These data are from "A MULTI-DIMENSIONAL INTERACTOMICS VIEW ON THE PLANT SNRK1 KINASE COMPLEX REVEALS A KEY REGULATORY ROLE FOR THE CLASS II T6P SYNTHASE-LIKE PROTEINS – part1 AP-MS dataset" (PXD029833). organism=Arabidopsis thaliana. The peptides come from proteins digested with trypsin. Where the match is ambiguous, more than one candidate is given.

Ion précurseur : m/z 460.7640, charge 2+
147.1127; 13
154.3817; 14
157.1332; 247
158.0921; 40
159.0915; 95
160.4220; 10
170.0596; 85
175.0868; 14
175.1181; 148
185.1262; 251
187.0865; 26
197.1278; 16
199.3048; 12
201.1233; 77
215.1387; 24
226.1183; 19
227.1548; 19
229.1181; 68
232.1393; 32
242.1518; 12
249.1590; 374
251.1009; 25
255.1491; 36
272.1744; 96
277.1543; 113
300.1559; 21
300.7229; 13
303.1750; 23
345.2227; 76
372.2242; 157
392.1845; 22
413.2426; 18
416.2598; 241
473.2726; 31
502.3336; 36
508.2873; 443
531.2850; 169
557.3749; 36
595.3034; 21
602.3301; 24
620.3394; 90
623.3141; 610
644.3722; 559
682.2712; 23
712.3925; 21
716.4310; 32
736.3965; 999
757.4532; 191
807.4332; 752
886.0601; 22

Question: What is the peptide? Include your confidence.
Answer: {"IALDYLGR": "secure"}

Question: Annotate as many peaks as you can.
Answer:
  175.1181 y1
  232.1393 y2
  345.2227 y3
  508.2873 y4
  623.3141 y5
  736.3965 y6
  807.4332 y7
  185.1262 b2
  413.2426 b4
  158.0921 y1-NH3
  157.1332 a2
  201.1233 LD-CO internal
  229.1181 LD internal
  249.1590 YL-CO internal
  277.1543 YL internal
  300.1559 ALD internal

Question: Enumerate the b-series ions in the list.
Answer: b2 and b4.

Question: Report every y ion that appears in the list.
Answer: y1, y2, y3, y4, y5, y6 and y7.

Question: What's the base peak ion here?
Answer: The ion observed at m/z 736.3965 is y6. It represents the last 6 residues (LDYLGR), charge 1+.